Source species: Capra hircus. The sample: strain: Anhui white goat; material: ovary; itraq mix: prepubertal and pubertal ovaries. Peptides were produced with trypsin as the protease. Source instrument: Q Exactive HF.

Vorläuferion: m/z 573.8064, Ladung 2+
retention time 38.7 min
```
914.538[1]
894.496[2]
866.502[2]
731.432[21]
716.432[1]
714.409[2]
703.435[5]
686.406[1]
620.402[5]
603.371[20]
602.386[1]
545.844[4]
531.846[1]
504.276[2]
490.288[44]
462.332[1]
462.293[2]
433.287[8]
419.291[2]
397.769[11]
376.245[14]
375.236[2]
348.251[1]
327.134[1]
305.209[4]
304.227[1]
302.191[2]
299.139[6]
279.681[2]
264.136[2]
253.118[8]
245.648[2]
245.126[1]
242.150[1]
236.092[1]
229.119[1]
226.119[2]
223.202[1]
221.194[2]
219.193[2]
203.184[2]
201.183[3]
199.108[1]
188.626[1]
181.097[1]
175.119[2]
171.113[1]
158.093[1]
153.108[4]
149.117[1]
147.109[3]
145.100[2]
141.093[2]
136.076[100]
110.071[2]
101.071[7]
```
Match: (itraq8)-ANLQYYA [80%]
Fragment annotation:
101.071: immonium Q
136.076: immonium Y
242.150: LQ internal
253.118: y2
299.139: YY-CO internal
305.209: intact tag
327.134: YY internal
348.251: a1
376.245: b1
462.293: a2
490.288: b2
603.371: b3
703.435: a4
714.409: b4-NH3
731.432: b4
866.502: a5
894.496: b5